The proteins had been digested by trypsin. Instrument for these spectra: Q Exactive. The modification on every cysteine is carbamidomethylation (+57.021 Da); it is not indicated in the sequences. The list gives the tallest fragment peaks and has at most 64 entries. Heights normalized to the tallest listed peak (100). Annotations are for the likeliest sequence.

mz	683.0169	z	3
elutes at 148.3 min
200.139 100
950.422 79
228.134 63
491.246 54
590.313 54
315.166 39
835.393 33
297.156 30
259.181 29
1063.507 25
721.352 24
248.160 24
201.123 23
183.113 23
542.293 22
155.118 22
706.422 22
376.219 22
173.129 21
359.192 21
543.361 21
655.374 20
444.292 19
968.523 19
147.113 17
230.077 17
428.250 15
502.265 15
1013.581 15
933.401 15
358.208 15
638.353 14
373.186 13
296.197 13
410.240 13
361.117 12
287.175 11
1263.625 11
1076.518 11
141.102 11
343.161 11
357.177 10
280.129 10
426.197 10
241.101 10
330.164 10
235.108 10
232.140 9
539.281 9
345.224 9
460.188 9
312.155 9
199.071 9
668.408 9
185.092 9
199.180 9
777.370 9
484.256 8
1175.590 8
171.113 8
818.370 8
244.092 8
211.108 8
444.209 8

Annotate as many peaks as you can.
  147.113 y1
  173.129 internal LS-CO
  183.113 internal LS-H2O
  200.139 a2
  201.123 internal LS
  211.108 b2-NH3
  228.134 b2
  230.077 internal DN
  244.092 internal DQ
  248.160 y2
  287.175 a3
  297.156 b3-H2O
  312.155 internal IES-H2O
  315.166 b3
  330.164 internal IES
  343.161 internal IDN
  357.177 internal NIE
  358.208 y3-H2O
  359.192 y3-NH3
  361.117 internal DNM
  376.219 y3
  410.240 b4-H2O
  428.250 b4
  444.209 internal NIES
  460.188 internal DNMV
  491.246 y4
  542.293 b5
  590.313 y5
  638.353 b6-NH3
  655.374 b6
  721.352 y6
  818.370 y7-NH3
  835.393 y7
  933.401 y8-NH3
  950.422 y8
  1063.507 y9
  1263.625 y11

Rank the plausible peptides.
NLSLNIESLIDNMVDQTK
Certainty: 0.99

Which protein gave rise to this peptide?
Diaphanous related formin 1 (A0A8C4I047), residues 412 to 429; it is shared, with other genes numbering 7.

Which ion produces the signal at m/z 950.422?
The identity of the m/z 950.422 peak is y8: the last 8 residues (DNMVDQTK), charge 1+.

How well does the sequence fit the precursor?
Calculated m/z 683.0174 implies an error of -0.7 ppm.